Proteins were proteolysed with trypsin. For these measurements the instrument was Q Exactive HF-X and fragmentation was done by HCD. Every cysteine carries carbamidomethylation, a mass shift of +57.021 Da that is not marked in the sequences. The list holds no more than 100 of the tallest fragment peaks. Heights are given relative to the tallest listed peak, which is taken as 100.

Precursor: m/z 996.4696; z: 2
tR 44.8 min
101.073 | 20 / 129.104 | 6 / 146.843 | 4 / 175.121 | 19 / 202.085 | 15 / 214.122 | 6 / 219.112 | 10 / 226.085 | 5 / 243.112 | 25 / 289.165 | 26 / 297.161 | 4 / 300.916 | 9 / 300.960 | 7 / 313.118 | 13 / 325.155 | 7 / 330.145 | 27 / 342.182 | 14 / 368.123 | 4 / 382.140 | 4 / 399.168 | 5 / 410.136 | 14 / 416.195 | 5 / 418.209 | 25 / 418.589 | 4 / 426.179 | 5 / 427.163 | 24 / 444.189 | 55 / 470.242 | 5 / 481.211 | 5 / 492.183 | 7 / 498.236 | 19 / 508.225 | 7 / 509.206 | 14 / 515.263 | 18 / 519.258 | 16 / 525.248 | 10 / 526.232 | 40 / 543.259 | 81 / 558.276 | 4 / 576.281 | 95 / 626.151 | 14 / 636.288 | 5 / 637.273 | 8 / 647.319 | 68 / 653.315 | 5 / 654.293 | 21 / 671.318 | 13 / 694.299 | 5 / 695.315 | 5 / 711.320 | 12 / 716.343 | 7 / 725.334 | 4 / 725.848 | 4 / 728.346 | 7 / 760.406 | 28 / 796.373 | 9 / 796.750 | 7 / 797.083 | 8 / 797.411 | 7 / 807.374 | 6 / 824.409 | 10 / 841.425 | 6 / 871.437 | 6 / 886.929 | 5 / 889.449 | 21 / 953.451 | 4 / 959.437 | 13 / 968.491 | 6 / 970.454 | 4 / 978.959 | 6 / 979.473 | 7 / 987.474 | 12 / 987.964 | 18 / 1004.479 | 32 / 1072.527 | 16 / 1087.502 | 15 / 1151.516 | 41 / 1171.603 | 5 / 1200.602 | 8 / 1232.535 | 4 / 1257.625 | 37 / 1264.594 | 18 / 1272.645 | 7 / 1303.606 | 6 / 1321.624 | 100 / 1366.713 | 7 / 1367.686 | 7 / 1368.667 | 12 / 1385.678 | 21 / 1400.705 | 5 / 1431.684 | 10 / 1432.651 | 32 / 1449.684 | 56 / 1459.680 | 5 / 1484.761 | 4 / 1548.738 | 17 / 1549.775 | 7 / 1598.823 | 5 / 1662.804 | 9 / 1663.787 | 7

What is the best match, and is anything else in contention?
SNQNVQGLM(ox)DELAGTENR
Confidence in the match: confident, 99%

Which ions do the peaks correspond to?
175.12 y1 | 289.17 y2 | 418.21 y3 | 519.26 y4 | 576.28 y5 | 647.32 y6 | 760.41 y7 | 889.45 y8 | 1004.48 y9 | 1151.52 y10 | 1264.59 y11 | 1321.62 y12 | 1449.68 y13 | 1548.74 y14 | 1662.80 y15 | 202.09 b2 | 330.15 b3 | 444.19 b4 | 543.26 b5 | 671.32 b6 | 728.35 b7 | 841.43 b8 | 1232.54 b11 | 558.28 y5-18 | 871.44 y8-18 | 1200.60 y11-64 | 1257.63 y12-64 | 1303.61 y12-18 | 1385.68 y13-64 | 1431.68 y13-18 | 1432.65 y13-17 | 716.34 y13-18^2+ | 1484.76 y14-64 | 886.93 y16-18^2+ | 313.12 b3-17 | 426.18 b4-18 | 427.16 b4-17 | 525.25 b5-18 | 526.23 b5-17 | 653.32 b6-18 | 654.29 b6-17 | 711.32 b7-17 | 970.45 b9-18 | 416.20 a4 | 515.26 a5 | 987.47 precursor-18^2+ | 987.96 precursor-17^2+ | 214.12 int NV | 243.11 int NQ | 342.18 int QNV | 470.24 int QNVQ | 101.07 imm Q

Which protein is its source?
LemA family protein (RAK27_04945, A0AAW9JR53, Carnobacterium maltaromaticum), residues 117 to 134.

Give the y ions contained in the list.
y1, y2, y3, y4, y5, y6, y7, y8, y9, y10, y11, y12, y13, y14 and y15.